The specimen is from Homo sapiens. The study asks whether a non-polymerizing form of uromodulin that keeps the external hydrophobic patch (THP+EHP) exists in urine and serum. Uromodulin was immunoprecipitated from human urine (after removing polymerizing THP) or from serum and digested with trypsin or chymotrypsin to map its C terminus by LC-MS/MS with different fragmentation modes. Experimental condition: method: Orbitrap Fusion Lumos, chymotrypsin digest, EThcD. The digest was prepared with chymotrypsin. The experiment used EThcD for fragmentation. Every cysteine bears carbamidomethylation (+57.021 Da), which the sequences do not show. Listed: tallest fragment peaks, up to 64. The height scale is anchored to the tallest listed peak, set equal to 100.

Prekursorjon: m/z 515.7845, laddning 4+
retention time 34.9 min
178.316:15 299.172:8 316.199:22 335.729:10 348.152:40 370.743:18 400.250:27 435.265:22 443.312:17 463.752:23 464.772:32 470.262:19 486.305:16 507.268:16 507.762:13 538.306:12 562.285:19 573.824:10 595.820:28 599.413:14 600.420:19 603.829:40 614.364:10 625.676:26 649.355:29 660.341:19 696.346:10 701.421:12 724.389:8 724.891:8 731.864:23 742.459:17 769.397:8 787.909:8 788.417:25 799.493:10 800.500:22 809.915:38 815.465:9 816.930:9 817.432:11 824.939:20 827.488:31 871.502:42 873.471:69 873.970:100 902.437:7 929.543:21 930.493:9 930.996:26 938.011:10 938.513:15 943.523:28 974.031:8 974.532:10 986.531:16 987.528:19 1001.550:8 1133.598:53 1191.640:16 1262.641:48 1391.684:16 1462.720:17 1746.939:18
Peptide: LANIGQKEDFEEARKKAL (confidence 99%)
PTMs: none; Calculated monoisotopic mass: 2059.1062 Da; Precursor error: +1.3 ppm; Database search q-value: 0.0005; Protein match: Argininosuccinate synthase (ASS1, P00966); Protein positions: 35-52; Species: Homo sapiens; Observed mass: 2059.109 Da
Peak identities: b3 299.172, c3 316.199, z6²⁺ 335.729, z7²⁺ 400.250, z4 443.312, z8²⁺ 464.772, c5 486.305, z9²⁺ 538.306, z10²⁺ 595.820, z5 599.413, z5+H 600.420, y10²⁺ 603.829, c6 614.364, c16³⁺ 625.676, c17³⁺ 649.355, z11²⁺ 660.341, c12²⁺ 696.346, z12²⁺ 724.389, z12²⁺ M+1 724.891, c13²⁺ 731.864, c7 742.459, y13-NH3²⁺ 787.909, z13²⁺ 788.417, z7 799.493, z7+H 800.500, c14²⁺ 809.915, z14²⁺ 816.930, z14²⁺ M+1 817.432, y14²⁺ 824.939, c8 871.502, z15²⁺ 873.471, c15²⁺ 873.970, z8+H 929.543, z16²⁺ 930.493, c16²⁺ 938.011, c16²⁺ M+1 938.513, c9 986.531, c9 M+1 987.528, c10 1133.598, z10+H 1191.640, c11 1262.641, c12 1391.684, c13 1462.720, z15+H 1746.939